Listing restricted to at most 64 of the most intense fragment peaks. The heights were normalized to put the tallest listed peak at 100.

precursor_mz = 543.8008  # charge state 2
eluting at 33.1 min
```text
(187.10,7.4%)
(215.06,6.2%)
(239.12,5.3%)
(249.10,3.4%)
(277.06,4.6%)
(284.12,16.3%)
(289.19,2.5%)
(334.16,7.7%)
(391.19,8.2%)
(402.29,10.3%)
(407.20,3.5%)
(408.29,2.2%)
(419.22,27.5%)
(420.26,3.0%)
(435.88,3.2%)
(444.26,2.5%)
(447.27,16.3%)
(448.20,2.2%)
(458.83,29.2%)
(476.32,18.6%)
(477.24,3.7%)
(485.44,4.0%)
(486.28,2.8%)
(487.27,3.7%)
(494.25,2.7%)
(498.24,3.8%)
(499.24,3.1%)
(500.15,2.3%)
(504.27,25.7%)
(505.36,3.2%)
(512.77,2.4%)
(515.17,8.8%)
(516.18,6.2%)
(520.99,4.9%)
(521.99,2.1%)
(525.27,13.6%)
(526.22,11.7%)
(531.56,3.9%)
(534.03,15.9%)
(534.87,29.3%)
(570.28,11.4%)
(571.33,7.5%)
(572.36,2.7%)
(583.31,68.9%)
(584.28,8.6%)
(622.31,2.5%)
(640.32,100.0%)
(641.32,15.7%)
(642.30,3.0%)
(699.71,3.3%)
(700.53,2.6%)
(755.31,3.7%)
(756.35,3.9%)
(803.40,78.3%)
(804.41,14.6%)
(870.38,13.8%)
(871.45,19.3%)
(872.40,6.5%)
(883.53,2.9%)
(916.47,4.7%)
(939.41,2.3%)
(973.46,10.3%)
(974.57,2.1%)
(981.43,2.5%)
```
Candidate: IGIYGPPNAGK
Probability correct: 0.99
PTMs: none
Formula: C50H79N13O14
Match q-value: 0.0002
Order not shown by the fragments: P6-A9, G10-K11
Explained peaks:
m/z 187.10: y2-17
m/z 284.12: b3
m/z 402.29: y8^2+
m/z 419.22: a4
m/z 447.27: b4
m/z 448.20: b4 isotope
m/z 458.83: y9^2+
m/z 504.27: b5
m/z 505.36: b5 isotope
m/z 534.87: p-18^2+
m/z 583.31: y6
m/z 584.28: y6 isotope
m/z 622.31: y7-18
m/z 640.32: y7
m/z 641.32: y7 isotope
m/z 803.40: y8
m/z 804.41: y8 isotope
m/z 883.53: b9
m/z 916.47: y9
m/z 973.46: y10
m/z 974.57: y10 isotope

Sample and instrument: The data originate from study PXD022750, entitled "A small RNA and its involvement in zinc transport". This one is from Haloferax volcanii. enzyme=trypsin. Run on LTQ Orbitrap Velos, fragmented with CID. Fragments were measured at unit resolution, so match them within 0.5 m/z.